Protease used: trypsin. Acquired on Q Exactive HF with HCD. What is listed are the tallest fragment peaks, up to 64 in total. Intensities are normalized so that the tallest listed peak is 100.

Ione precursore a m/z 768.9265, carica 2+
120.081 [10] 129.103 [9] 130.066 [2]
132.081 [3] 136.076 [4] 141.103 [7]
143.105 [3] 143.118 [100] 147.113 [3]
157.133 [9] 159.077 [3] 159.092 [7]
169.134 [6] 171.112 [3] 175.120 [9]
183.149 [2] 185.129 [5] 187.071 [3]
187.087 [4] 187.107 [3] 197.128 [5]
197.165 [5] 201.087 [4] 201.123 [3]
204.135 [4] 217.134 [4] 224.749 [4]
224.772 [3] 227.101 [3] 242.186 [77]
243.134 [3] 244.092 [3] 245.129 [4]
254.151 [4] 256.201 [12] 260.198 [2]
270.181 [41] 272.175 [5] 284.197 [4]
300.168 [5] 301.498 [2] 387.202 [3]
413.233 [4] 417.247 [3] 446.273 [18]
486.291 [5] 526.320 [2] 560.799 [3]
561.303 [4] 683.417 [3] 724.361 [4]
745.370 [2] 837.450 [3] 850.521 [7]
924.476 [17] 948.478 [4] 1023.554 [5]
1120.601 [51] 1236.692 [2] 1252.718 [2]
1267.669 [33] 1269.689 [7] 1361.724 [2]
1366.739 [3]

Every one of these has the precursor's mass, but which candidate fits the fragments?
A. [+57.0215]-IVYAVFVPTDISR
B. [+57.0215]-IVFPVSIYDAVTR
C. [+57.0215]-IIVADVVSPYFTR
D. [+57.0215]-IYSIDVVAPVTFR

It's B: [+57.0215]-IVFPVSIYDAVTR. Matched b and y ion counts: 5 for A, 14 for B, 4 for C and 3 for D.

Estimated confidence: highly likely
Fragment ions: {"y1": 175.120, "y4": 446.273, "y5": 561.303, "y6": 724.361, "y7": 837.450, "y8": 924.476, "y9": 1023.554, "y10": 1120.601, "y10²⁺": 560.799, "y11": 1267.669, "y12": 1366.739, "b1": 171.112, "b2": 270.181, "b3": 417.247, "a1": 143.118, "a2": 242.186, "int. DA-CO": 159.077, "int. PV-CO": 169.134, "int. DA": 187.071, "int. VS": 187.107, "int. PV": 197.128, "int. SI": 201.123, "int. FP-CO": 217.134, "int. FP": 245.129, "F immonium": 120.081, "Y immonium": 136.076}